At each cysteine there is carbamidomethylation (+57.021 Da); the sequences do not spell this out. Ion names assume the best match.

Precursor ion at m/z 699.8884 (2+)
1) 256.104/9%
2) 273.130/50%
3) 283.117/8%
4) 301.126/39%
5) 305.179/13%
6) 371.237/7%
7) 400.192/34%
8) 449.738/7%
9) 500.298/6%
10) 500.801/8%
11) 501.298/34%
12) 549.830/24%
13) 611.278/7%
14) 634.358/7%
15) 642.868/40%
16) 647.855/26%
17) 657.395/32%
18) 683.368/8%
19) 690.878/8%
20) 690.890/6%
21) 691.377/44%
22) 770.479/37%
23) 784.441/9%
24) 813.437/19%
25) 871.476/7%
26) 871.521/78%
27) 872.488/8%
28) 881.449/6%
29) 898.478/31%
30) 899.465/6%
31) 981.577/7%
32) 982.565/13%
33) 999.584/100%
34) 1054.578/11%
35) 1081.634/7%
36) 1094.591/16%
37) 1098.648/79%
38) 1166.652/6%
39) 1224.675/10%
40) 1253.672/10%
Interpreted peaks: {"y3+ +SAK": 305.179, "y5+ +PV": 501.298, "y6+ +R": 657.395, "y7+ +L": 770.479, "y8+ +T": 871.521, "y9+ +Q": 999.584, "y9++": 500.298, "y10+ +V": 1098.648, "y10++": 549.830, "y11++ +W": 642.868, "b2+ +NW": 301.126, "b3+ +V": 400.192, "b7+": 898.478, "b7++": 449.738, "b9+ +PV": 1094.591, "y9-H2O+": 981.577, "y9-NH3+": 982.565, "y10-NH3+": 1081.634, "y11-NH3++": 634.358, "b2-H2O+": 283.117, "b5-H2O+": 611.278, "b7-NH3+": 881.449, "a2+": 273.130, "parent-H2O++": 690.890, "parent-NH3++": 691.377, "internal TLR": 371.237, "y9++ M+1": 500.801}
Candidates, best first: {"NWVQTLRPVSAK": 0.99}
PTMs: none
Formula: C63H103N19O17
Theoretical neutral mass: 1397.7779 Da
Error: -11.2 ppm
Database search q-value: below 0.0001
Residues the ladder does not order: P8-V9, S10-K12

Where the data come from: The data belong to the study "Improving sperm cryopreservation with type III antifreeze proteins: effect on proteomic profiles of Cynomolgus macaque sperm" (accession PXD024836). The sample: organism: Macaca fascicularis; material: sperm. enzyme=trypsin. Instrument | timsTOF Pro.